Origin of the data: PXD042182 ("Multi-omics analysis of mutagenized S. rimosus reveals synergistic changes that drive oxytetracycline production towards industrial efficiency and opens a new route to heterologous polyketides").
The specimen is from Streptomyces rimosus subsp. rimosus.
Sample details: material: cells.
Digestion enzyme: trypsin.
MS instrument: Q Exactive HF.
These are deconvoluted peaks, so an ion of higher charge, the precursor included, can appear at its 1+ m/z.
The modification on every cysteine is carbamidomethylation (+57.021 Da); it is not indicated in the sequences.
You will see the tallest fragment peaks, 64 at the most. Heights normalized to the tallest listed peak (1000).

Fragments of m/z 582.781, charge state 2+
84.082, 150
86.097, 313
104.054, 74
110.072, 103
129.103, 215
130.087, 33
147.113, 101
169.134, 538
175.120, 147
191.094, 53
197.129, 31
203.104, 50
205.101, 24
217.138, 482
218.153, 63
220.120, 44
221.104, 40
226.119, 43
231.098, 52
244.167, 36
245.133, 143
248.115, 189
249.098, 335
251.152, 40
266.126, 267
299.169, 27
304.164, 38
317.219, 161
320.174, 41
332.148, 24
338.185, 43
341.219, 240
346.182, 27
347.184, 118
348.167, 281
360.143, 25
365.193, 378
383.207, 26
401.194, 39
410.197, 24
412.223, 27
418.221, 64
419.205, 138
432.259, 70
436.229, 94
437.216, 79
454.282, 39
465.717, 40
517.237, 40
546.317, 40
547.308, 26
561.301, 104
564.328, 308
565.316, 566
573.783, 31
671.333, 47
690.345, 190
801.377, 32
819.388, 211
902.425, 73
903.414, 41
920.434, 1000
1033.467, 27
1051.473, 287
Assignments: 84.082 immonium K-NH3, 86.097 immonium L/I, 104.054 immonium M, 175.120 y1, 217.138 a2, 245.133 b2, 304.164 y2, 346.182 b3, 360.143 int TEE, 401.194 y6-H2O(2+), 410.197 y6(2+), 432.259 y3, 517.237 y8-H2O(2+), 561.301 y4, 573.783 p-H2O(2+), 690.345 y5, 801.377 y6-H2O, 819.388 y6, 902.425 y7-H2O, 903.414 y7-NH3, 920.434 y7, 1033.467 y8-H2O, 1051.473 y8
Suggested sequence: LMTEEEKER, very high, 99%
Chemical formula: C47H81N13O19S | Calculated mass: 1163.5492 Da | Explained intensity: 41% | Organism: Streptomyces rimosus